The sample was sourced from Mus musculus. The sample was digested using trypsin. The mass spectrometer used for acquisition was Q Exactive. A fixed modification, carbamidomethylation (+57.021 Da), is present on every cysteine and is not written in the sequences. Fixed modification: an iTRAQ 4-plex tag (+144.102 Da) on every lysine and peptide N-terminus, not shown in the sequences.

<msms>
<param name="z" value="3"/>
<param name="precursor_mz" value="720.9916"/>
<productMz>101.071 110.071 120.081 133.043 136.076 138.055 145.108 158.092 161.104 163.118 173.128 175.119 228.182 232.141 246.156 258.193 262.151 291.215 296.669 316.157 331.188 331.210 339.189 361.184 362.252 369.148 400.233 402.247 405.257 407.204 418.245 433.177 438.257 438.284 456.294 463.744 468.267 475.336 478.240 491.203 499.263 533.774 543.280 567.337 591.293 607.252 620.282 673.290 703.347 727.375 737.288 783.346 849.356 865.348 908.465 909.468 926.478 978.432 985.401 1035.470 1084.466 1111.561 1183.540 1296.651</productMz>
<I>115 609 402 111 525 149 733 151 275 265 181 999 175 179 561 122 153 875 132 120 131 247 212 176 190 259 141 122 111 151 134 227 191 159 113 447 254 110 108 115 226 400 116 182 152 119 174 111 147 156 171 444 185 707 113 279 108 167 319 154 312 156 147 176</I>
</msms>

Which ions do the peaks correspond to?
175.12,y1 +R
620.28,y5
783.35,y6 +Y
985.40,y8 +SD
1084.47,y9 +V
1183.54,y10 +V
246.16,b1 +T
361.18,b2 +D
737.29,b5 +M[+15.9949]DN
865.35,b6 +Q
978.43,b7 +I
158.09,y1-NH3
673.29,b5-CH4SO
101.07,immonium Q
136.08,immonium Y
145.11,cleaved tag

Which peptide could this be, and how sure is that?
TDM[+15.9949]DNQIVVSDYAQMDR
Posterior probability: 99%

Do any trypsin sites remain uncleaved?
Missed cleavages: none.